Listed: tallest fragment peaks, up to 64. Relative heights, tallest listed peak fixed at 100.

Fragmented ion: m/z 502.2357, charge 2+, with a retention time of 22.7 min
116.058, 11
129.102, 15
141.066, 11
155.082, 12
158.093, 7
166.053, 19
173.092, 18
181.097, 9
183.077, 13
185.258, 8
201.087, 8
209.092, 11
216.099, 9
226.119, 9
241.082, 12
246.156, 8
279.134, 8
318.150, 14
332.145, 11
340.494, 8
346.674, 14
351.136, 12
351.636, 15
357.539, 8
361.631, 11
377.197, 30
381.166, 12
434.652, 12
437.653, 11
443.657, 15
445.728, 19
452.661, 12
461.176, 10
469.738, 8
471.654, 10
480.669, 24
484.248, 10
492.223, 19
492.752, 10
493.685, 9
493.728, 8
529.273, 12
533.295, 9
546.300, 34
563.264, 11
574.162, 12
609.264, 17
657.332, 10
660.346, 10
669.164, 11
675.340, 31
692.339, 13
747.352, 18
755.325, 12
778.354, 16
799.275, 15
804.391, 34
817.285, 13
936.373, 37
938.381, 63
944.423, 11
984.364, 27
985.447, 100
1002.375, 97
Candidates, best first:
  QPSQADARM, 90%
Mods: none | Share of listed intensity explained: 12% | Bond coverage: 4 of 8 | Source protein: tRNA (guanine(26)-N(2))-dimethyltransferase (TRMT1, Q9NXH9) | Position in protein: 207-215 | Organism: Homo sapiens | Precursor neutral mass: 1002.457 Da
Fragment annotation:
116.058, 11 [?]
129.102, 15 [?]
141.066, 11 [?]
155.082, 12 [?]
158.093, 7 [?]
166.053, 19 [?]
173.092, 18 [?]
181.097, 9 [?]
183.077, 13 [?]
185.258, 8 [?]
201.087, 8 [?]
209.092, 11 [b2-NH3+]
216.099, 9 [?]
226.119, 9 [b2+]
241.082, 12 [?]
246.156, 8 [?]
279.134, 8 [?]
318.150, 14 [?]
332.145, 11 [?]
340.494, 8 [?]
346.674, 14 [?]
351.136, 12 [?]
351.636, 15 [?]
357.539, 8 [?]
361.631, 11 [?]
377.197, 30 [y3+]
381.166, 12 [y7-NH3++]
434.652, 12 [?]
437.653, 11 [?]
443.657, 15 [?]
445.728, 19 [?]
452.661, 12 [?]
461.176, 10 [?]
469.738, 8 [?]
471.654, 10 [?]
480.669, 24 [?]
484.248, 10 [?]
492.223, 19 [y4+]
492.752, 10 [?]
493.685, 9 [?]
493.728, 8 [precursor-NH3++]
529.273, 12 [?]
533.295, 9 [?]
546.300, 34 [?]
563.264, 11 [y5+]
574.162, 12 [?]
609.264, 17 [b6-H2O+]
657.332, 10 [?]
660.346, 10 [?]
669.164, 11 [?]
675.340, 31 [?]
692.339, 13 [?]
747.352, 18 [?]
755.325, 12 [?]
778.354, 16 [y7+]
799.275, 15 [?]
804.391, 34 [?]
817.285, 13 [?]
936.373, 37 [?]
938.381, 63 [?]
944.423, 11 [?]
984.364, 27 [?]
985.447, 100 [?]
1002.375, 97 [?]

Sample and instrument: Sample: Homo sapiens. Recorded for this sample: material: primary tumor tissue (rectum); clinical group: rectum adenocarcinoma; extract: HLA class I peptides (W6/32 immunoprecipitation). Data were acquired on peptides that had not been treated with a protease. Instrument | Orbitrap Ascend.